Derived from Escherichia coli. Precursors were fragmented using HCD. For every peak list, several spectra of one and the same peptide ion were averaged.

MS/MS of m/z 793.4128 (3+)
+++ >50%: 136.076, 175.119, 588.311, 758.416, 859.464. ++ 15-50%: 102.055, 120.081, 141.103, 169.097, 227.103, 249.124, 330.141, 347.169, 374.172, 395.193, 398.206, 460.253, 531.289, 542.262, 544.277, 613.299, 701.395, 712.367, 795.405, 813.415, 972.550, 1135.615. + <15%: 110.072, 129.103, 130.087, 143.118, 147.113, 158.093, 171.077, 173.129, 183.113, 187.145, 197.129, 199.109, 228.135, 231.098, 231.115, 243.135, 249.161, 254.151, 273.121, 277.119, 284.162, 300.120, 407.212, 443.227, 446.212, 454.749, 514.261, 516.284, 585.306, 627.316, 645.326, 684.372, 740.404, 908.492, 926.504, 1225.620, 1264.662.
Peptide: PAPEFAVTLSTEYLTGLGALGDR (99%)
Modifications: none; Formula: C107H168N26O35; Matched intensity: 83%; Bond coverage: 18 of 22; Protein's organism: Escherichia coli; Residues the ladder does not order: P1-A2, P3-E4, S10-T11, G21-D22
Peak assignments: {"imm Y": 136.076, "y9": 859.464, "y8": 758.416, "y6": 588.311, "y1": 175.119, "b6": 613.299, "b7": 712.367, "y10": 972.550, "int. PEF": 374.172, "int. PE": 227.103, "int. PEFAV": 544.277, "y11": 1135.615, "int. EF-CO": 249.124, "y7": 701.395, "b8": 813.415, "imm F": 120.081, "b2": 169.097, "b8-H2O": 795.405, "imm E": 102.055, "y3": 347.169, "b5": 542.262, "y5": 531.289, "b4": 395.193, "a2": 141.103, "y4": 460.253, "y3-NH3": 330.141, "y5-NH3": 514.261, "int. PEFAVT": 645.326, "y4-NH3": 443.227, "int. PE-CO": 199.109, "y1-NH3": 158.093, "int. TE": 231.098, "y7-NH3": 684.372, "y12": 1264.662, "int. EF": 277.119, "a6": 585.306, "b9-H2O": 908.492, "y8-H2O": 740.404, "b9": 926.504, "int. GLG": 228.135, "y2-NH3": 273.121, "b12-H2O": 1225.620}